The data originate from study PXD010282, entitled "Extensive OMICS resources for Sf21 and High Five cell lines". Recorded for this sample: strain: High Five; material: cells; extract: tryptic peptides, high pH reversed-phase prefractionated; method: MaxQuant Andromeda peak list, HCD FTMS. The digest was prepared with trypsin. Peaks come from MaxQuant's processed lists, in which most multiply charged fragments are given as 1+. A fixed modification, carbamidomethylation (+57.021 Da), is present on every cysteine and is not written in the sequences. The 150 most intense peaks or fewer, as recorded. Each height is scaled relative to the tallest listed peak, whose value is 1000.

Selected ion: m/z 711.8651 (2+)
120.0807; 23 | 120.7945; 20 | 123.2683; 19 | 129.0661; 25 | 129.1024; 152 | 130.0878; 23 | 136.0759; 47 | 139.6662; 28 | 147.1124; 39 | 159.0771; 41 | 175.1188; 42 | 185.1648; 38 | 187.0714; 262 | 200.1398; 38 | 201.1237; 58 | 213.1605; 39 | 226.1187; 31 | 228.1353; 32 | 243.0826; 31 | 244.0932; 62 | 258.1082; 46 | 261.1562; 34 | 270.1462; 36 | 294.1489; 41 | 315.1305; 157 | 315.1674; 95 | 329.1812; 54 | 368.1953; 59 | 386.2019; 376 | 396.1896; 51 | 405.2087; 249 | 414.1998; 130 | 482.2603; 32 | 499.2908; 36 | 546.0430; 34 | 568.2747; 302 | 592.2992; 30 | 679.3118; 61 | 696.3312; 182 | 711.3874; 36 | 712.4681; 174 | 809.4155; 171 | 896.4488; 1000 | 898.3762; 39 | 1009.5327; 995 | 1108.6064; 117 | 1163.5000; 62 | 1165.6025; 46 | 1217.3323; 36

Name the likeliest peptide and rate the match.
AGQ[Deamidated]GVISLQYGSNK (prob. 98%)

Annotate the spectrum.
ion	m/z
y8	896.45
y9	1009.53
a5	386.20
y5	568.27
int(GQ[Deamidated])	187.07
y4	405.21
y6	696.33
y7	809.42
b4	315.13
y1-18	129.10
b5	414.20
y10	1108.61
int(GQ[Deamidated]G)	244.09
y6-17	679.31
int(IS)	201.12
int(SLQ)	329.18
b5-18	396.19
Y immonium	136.08
b3	258.11
int(GQ[Deamidated]-28)	159.08
int(VI)	213.16
y1	147.11
int(VI-28)	185.16
y2	261.16
b2	129.07
y1-17	130.09